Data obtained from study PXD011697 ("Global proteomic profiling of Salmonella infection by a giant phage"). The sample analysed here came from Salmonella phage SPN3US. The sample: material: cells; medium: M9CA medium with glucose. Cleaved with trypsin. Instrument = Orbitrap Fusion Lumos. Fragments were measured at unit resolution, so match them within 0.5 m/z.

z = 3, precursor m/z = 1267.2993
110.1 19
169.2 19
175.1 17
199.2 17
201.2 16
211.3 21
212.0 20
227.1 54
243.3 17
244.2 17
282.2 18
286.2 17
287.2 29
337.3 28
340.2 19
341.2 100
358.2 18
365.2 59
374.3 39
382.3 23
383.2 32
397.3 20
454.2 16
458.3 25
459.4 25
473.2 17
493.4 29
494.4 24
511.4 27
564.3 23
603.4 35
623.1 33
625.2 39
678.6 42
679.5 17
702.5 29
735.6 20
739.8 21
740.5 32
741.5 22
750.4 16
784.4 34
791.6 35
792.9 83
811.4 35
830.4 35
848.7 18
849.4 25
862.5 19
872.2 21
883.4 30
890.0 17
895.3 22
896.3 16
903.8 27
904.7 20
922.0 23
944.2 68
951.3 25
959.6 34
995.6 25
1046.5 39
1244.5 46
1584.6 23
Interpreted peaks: y1 = 175.1; y3 = 374.3; y5 = 603.4; y6 = 702.5; y7 = 830.4; y8 = 959.6; y9 = 1046.5; y11 = 1244.5; y11++ = 623.1; y14 = 1584.6; y14++ = 792.9; y15++ = 849.4; b3 = 282.2; b4 = 383.2; b5 = 511.4; b6 = 625.2; b7 = 740.5; b8 = 811.4; b13++ = 678.6; b17++ = 903.8; y2-NH3 = 286.2; b4-H2O = 365.2; b5-H2O = 493.4; Imm-H = 110.1
Best match: [-17.0265]-QIGTQNDASTELNLSHILIALPENPTSEQVNDAQR
Estimated probability: 99%
Modifications: cyclisation to pyroglutamate on the N-terminus
Chemical formula: C160H259N47O60
Calculated monoisotopic mass: 3798.8660 Da
Error: +2.6 ppm
Share of listed intensity explained: 44%
Bond coverage: 18 of 34
Stretches of unproven order: Q1-G3, S9-N13, L14-I17, L18-A20, P22-N24, P25-T26, N31-D32, A33-Q34